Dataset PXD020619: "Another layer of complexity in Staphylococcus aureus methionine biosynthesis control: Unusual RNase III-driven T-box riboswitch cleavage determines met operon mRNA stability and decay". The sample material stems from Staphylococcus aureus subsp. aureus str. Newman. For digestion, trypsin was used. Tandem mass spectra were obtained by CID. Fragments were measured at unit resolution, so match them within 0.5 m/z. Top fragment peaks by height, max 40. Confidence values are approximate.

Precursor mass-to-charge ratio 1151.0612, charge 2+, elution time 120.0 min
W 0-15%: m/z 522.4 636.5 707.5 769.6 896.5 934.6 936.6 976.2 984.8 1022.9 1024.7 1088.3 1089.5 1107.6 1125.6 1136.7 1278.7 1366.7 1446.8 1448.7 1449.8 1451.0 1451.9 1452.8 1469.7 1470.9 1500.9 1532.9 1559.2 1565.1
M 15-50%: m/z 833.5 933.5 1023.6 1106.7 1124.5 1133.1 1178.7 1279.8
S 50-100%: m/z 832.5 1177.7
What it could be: {"(+57.02)-YISSQADNSTPFTPNVSLFR": "40%", "none of these": "60%"}
Fragment assignments: y4 522.4; y7 832.5; y8 933.5; y10 1177.7; y11 1278.7; y18(2+) 984.8; b5 636.5; b6 707.5; b8 936.6; b9 1023.6; b10 1124.5; b13 1469.7; b10-H2O 1106.7; y7 isotope 833.5; y8 isotope 934.6; b9 isotope 1024.7; b10 isotope 1125.6; y10 isotope 1178.7; b13 isotope 1470.9